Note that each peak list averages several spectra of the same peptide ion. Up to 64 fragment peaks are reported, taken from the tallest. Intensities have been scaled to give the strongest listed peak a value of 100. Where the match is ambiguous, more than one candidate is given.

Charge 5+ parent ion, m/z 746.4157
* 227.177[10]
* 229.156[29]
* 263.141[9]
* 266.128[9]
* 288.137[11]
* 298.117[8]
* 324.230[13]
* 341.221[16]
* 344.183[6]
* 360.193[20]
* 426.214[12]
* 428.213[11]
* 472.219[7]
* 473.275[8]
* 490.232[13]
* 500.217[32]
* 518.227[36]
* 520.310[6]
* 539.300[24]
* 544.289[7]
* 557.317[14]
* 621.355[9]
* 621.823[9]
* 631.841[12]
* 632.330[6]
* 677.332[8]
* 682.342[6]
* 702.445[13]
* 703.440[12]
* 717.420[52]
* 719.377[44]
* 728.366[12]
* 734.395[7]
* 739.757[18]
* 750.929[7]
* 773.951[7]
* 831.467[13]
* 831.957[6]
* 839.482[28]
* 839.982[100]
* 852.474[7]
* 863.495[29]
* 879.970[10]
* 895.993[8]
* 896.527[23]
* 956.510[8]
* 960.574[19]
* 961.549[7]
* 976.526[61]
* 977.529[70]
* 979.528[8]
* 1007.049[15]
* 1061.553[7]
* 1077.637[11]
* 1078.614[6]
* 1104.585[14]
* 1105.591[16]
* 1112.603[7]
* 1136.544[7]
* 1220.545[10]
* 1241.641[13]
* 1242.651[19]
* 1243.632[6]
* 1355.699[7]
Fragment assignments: y13²⁺ 717.420 | b2 227.177 | b3 341.221 | b14²⁺ 719.377
Interpretation: IINIPSAEAARGEDGLAQLYVLPPQSTLTIHVGKR - low, 60%; else something else - low, 40%

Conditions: Sampled organism(s): Escherichia coli. The method of fragmentation was HCD.